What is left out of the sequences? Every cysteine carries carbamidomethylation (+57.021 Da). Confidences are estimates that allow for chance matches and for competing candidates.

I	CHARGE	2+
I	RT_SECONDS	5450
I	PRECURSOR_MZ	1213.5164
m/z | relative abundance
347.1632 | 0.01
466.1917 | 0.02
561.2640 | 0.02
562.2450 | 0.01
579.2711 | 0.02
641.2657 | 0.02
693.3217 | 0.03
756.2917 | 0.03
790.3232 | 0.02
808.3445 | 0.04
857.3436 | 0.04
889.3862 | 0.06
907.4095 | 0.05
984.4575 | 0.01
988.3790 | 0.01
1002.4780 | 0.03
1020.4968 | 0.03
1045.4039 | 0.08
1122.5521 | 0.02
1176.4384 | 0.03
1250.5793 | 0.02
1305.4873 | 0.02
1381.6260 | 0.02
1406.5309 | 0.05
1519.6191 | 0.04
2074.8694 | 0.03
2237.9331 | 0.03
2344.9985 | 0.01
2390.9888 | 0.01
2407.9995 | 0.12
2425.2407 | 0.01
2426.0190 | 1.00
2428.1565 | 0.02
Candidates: {"TSYNLNDVLTEMGMTDM(+15.99)FGDR": 0.99}
Molecular formula: C100H156N26O38S3
Precursor mass error: -2.2 ppm
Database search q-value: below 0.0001
Protein: Thyroxine-binding globulin (LOC116062600, A0A8D0A8G9)
Residues: 330-350
Measured neutral mass: 2425.018 Da
Interpreted peaks:
347.16 y3
466.19 b4
561.26 b5-H2O
562.25 b5-NH3
579.27 b5
641.27 y5
693.32 b6
756.29 y6
790.32 b7-H2O
808.34 b7
857.34 y7
889.39 b8-H2O
907.41 b8
988.38 y8
1002.48 b9-H2O
1020.50 b9
1045.40 y9
1176.44 y10
1250.58 b11
1305.49 y11
1381.63 b12
1406.53 y12
1519.62 y13
2074.87 y18
2237.93 y19
2426.02 prec

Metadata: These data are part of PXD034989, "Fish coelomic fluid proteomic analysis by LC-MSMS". Protease used: trypsin. Measurements were performed with timsTOF Pro as the instrument.